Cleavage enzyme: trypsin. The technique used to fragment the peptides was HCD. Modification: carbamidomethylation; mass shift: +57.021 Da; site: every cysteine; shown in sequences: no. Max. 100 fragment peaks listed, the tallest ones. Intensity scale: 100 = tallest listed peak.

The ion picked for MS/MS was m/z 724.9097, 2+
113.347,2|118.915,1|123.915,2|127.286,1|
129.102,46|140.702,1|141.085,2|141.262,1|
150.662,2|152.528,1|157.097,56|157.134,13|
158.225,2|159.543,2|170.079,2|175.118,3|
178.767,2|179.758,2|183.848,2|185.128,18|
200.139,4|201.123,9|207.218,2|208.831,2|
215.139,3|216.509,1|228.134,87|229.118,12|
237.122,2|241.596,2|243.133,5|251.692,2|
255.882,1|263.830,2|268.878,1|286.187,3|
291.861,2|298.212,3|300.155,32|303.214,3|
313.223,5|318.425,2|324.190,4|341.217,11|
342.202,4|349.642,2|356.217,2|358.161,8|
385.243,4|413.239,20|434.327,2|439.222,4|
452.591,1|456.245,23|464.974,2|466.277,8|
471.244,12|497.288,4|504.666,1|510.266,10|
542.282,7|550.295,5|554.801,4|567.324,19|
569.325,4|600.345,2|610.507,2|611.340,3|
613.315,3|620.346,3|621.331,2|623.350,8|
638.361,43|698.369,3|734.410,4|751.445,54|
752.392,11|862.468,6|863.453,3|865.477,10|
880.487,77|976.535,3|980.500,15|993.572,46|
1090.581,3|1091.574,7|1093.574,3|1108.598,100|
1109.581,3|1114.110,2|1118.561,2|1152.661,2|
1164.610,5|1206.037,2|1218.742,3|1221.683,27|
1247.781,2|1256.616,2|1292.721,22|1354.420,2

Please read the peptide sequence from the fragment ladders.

Precursor m/z = 724.9097, charge = 2+, neutral mass = 1447.805 Da.

y ions in order from the C-terminus, measured from water plus a proton (19.018):
y2 303.214: +284.196 = possibly K + R (order not shown)
y3 466.277: +163.063 = Y
y4 567.324: +101.047 = T
y5 638.361: +71.037 = A
y6 751.445: +113.084 = L/I
y7 880.487: +129.042 = E
y8 993.572: +113.085 = L/I
y9 1108.598: +115.026 = D
y10 1221.683: +113.085 = L/I
y11 1292.721: +71.038 = A
Whole peptide (MH+) minus the last y ion: 156.09 = possibly R, or G + V (order not shown)

b ions in order from the N-terminus, measured from a proton (1.007):
b 157.097: +156.090 = possibly R, or G + V (order not shown)
b 228.134: +71.037 = A
b 341.217: +113.083 = L/I
b 456.245: +115.028 = D
b 569.325: +113.080 = L/I
b 698.369: +129.044 = E

Reading, N- to C-terminus: {156.090}ALDLELATY{284.196} (unresolved stretches are given as masses). L stands for leucine or isoleucine, which have the same mass.

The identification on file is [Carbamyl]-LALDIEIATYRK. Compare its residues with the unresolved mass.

[Carbamyl]-L weighs 156.090, for the gap of 156.090.
RK weighs 284.196, for the gap of 284.196.
Whole peptide: calculated 1447.803 Da, measured 1447.805.

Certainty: confident
Explained peaks:
a1	129.102
b1	157.097
int AL-CO	157.134
int AL	185.128
a2	200.139
int LD-CO	201.123
int IE-CO	215.139
b2	228.134
int LD	229.118
int IE	243.133
y2-NH3	286.187
int ALD	300.155
y2	303.214
a3	313.223
b3	341.217
int LDI	342.202
int IEI	356.217
int DIE	358.161
int ALDI	413.239
b4	456.245
y3	466.277
int LDIE	471.244
y8++	497.288
y4-NH3	550.295
y9++	554.801
y4	567.324
b5	569.325
y10++	611.340
y5-H2O	620.346
y5-NH3	621.331
y5	638.361
b6	698.369
y6	751.445
y7-H2O	862.468
y7-NH3	863.453
y7	880.487
y8	993.572
y9-H2O	1090.581
y9-NH3	1091.574
y9	1108.598
y10	1221.683
y11	1292.721